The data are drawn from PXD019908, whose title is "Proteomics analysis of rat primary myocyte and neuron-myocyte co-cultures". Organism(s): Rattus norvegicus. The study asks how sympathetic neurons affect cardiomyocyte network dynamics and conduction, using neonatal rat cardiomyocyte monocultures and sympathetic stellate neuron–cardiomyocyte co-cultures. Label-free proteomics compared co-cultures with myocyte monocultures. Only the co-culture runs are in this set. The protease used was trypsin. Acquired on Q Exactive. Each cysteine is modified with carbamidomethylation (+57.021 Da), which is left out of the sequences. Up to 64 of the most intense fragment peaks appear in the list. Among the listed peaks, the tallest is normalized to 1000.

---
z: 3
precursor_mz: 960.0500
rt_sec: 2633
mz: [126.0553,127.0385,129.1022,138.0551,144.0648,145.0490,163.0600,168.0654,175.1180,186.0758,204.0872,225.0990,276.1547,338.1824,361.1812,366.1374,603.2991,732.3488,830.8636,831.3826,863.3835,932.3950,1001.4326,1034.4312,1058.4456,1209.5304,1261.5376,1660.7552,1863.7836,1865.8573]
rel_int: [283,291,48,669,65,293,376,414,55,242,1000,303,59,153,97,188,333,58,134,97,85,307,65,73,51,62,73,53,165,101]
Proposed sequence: SHINCSVMEPTEEK carrying about 1216 Da of N-glycan of unsettled composition, taking the precursor as the M+1 isotope peak
Estimated confidence: 0.90
Neutral mass: 2877.128 Da
Peak annotations:
mz,ion
129.1022,y1-H2O
138.0551,ox HexNAc fragment
144.0648,ox HexNAc fragment
168.0654,ox HexNAc-2H2O
186.0758,ox HexNAc-H2O
204.0872,ox HexNAc
225.0990,b2
276.1547,y2
338.1824,b3
366.1374,ox HexHexNAc
603.2991,y5
732.3488,y6
830.8636,Y0++
863.3835,y7
932.3950,Y1++
1058.4456,b9
1209.5304,y10
1660.7552,Y0
1863.7836,Y1